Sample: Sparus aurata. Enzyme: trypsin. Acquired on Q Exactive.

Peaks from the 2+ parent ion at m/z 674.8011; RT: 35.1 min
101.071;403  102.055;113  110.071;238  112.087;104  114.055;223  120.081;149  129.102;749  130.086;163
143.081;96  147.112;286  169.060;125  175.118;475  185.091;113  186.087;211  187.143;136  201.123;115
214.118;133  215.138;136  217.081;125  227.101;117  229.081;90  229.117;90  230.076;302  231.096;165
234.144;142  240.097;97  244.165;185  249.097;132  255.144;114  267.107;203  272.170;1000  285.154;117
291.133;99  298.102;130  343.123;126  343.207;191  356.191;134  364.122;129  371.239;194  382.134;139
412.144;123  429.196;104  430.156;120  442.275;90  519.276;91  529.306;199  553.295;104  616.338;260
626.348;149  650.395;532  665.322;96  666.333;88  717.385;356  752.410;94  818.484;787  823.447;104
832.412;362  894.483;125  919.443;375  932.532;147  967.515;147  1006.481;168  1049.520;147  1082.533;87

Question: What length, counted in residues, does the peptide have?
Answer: Number of residues: 13.

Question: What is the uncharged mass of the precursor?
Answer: Neutral mass: 1347.588 Da; formula: (m/z − 1.00728) × 2.

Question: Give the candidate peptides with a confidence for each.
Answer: (+42.01)-ADNSSDTSSAVPR
ID confidence: very high
Other candidates: none

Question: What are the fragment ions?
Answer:
- 272.170: y2
- 175.118: y1
- 919.443: y9
- 832.412: y8
- 717.385: y7
- 616.338: y6
- 114.055: b1
- 529.306: y5
- 371.239: y3
- 1006.481: y10
- 343.123: b3
- 412.144: b4-H2O
- 430.156: b4
- 255.144: y2-NH3
- 112.087: Imm-R-NH3
- 229.081: b2
- 442.275: y4

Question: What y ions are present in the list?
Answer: y1, y2, y3, y4, y5, y6, y7, y8, y9 and y10.

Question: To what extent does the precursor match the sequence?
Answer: Referenced to the computed m/z of 674.8024, the error is -1.9 ppm.

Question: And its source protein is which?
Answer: Potassium channel tetramerization domain containing 5 (KCTD5, A0A671W5T2), residues 2 to 14.